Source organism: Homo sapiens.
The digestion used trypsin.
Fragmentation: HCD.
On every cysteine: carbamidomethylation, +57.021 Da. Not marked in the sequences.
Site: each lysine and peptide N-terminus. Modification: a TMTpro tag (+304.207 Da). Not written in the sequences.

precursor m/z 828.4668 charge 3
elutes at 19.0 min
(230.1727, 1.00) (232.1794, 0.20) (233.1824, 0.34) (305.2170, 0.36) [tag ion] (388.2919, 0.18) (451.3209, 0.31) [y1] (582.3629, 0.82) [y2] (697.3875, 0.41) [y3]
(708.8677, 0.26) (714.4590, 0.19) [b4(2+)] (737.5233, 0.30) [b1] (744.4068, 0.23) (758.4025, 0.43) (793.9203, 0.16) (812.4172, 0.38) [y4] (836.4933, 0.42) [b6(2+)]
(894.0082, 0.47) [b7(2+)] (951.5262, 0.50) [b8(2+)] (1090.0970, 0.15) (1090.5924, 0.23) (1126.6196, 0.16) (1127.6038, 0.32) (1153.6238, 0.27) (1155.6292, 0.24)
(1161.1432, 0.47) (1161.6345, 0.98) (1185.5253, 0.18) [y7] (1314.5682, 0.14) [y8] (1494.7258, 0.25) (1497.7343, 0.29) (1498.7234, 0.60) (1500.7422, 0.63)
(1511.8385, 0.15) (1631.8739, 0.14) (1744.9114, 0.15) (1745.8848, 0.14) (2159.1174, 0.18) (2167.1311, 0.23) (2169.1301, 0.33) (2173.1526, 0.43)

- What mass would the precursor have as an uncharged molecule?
  Evaluating 3 × (m/z − 1.00728) gives 2482.379 Da.

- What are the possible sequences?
  KKEEEDDDMK (high, 99%)